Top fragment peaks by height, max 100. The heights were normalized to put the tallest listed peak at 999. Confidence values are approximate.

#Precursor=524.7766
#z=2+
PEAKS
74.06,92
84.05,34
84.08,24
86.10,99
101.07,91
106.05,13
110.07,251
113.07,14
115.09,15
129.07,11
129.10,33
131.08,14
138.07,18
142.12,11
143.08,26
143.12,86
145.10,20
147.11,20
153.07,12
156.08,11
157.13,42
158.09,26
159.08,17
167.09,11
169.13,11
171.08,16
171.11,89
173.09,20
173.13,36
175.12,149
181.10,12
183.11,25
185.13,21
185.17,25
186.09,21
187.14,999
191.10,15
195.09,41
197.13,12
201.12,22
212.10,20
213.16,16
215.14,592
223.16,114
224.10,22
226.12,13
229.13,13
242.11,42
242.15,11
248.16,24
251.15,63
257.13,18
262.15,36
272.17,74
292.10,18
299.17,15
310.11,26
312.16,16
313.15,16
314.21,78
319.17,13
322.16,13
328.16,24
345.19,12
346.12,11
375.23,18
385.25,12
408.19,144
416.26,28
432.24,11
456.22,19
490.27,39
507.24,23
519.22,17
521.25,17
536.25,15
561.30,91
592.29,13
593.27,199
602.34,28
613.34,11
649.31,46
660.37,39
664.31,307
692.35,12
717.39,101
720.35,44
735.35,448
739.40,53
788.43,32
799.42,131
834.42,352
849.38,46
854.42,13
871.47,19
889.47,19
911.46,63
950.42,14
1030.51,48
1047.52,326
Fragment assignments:
147.11	y1
248.16	y2
408.19	y3
536.25	y4
593.27	y5
664.31	y6
735.35	y7
834.42	y8
215.14	b2
314.21	b3
385.25	b4
129.10	y1-H2O
519.22	y4-NH3
197.13	b2-H2O
74.06	a1
187.14	a2
115.09	internal AA-CO
129.07	internal AG
143.08	internal AA
143.12	internal VA-CO
158.09	internal GQ-CO
171.11	internal VA
185.17	internal LV-CO
186.09	internal GQ
213.16	internal LV
242.15	internal VAA
257.13	internal AGQ
299.17	internal VAAG
328.16	internal AAGQ
346.12	internal GQC(cam)
84.05	Imm-Q-NH3
84.08	Imm-K-NH3
86.10	Imm-L/I
101.07	Imm-Q
Leading candidate: TLVAAGQC(cam)TK (secure)
Modifications: carbamidomethylation on C8 | Chemical formula: C43H77N13O15S | Monoisotopic mass: 1047.5383 Da | Cleavages seen: 8 of 9 | Protein: S-(Hydroxymethyl)mycothiol dehydrogenase (SRIMR7_27450, A0ABY3Z6Y7) | Species: Streptomyces rimosus | Measured neutral mass: 1047.539 Da | Residues whose order the peaks leave open: T1-L2

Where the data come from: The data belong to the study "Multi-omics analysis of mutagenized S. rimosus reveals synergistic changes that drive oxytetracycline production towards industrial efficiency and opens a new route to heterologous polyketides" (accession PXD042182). Origin (species): Streptomyces rimosus subsp. rimosus. Glass-bead lysis in ammonium bicarbonate, trifluoroethanol, DTT/iodoacetamide, trypsin digestion, SepPak cleanup; nanoLC C18 67 min gradient on Q Exactive Plus, data-dependent top 10 HCD; MaxQuant label-free quantification. Conditions of this sample: material: cells. The digest was prepared with trypsin. The software merged each recognised isotope cluster into one peak at charge 1.